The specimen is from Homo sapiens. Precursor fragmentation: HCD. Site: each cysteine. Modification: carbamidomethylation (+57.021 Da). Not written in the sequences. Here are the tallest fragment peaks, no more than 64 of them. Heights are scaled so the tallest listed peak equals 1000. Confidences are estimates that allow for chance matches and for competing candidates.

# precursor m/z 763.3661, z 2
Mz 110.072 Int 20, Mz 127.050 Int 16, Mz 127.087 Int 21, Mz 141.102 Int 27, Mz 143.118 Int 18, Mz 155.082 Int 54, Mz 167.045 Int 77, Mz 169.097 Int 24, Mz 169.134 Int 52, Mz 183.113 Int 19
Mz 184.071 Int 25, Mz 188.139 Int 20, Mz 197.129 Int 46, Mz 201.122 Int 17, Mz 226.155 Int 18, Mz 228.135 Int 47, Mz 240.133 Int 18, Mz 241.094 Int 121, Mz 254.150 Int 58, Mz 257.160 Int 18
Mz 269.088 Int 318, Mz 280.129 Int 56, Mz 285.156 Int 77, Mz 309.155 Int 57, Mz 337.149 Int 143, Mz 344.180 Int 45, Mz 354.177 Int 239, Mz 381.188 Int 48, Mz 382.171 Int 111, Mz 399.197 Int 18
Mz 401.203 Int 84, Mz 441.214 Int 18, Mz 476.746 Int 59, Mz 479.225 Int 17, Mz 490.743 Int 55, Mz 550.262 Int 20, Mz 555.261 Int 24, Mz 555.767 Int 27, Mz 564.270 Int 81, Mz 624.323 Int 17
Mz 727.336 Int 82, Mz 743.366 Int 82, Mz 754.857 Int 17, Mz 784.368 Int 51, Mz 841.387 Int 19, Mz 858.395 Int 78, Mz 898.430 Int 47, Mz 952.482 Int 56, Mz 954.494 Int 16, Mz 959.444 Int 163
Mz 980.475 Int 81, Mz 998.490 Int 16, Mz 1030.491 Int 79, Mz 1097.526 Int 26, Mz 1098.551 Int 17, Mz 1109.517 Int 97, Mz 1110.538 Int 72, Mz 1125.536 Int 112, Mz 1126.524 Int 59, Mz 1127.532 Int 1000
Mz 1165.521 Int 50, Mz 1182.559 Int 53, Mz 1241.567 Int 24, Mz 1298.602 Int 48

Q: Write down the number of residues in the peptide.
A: Peptide length = 16 residues.

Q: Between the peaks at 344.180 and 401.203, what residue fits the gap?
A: The gap comes to 57.023. The residue that fits is glycine (G), residue mass 57.021.

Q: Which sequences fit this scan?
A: GGLGNPATDRGEGPVE
Probability: 0.99

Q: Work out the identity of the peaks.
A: internal GP-CO = 127.087; internal PA-CO = 141.102; internal GP = 155.082; internal PA = 169.097; internal PV-CO = 169.134; internal PV = 197.129; b3 = 228.135; internal GPV = 254.150; a4 = 257.160; b4 = 285.156; y3 = 344.180; b5-H2O = 381.188; b5-NH3 = 382.171; b5 = 399.197; y4 = 401.203; b6-NH3 = 479.225; b7-NH3 = 550.262; y11-H2O++ = 555.261; y11-NH3++ = 555.767; y11++ = 564.270; y7 = 743.366; parent-NH3++ = 754.857; y8 = 858.395; y9 = 959.444; y10 = 1030.491; a12 = 1097.526; y11-H2O = 1109.517; b12 = 1125.536; y11 = 1127.532; b13-NH3 = 1165.521; b13 = 1182.559; y12 = 1241.567; y13 = 1298.602

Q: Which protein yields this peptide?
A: U5 small nuclear ribonucleoprotein TSSC4 (TSSC4, Q9Y5U2), residues 241 to 256.

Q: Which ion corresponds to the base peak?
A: At m/z 1127.532 the ion is y11, which denotes the last 11 residues (PATDRGEGPVE), charge 1+.

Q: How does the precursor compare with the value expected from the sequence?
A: Computed m/z 763.3657, giving +0.5 ppm error.

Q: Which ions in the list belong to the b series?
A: b3, b4, b5, b12 and b13.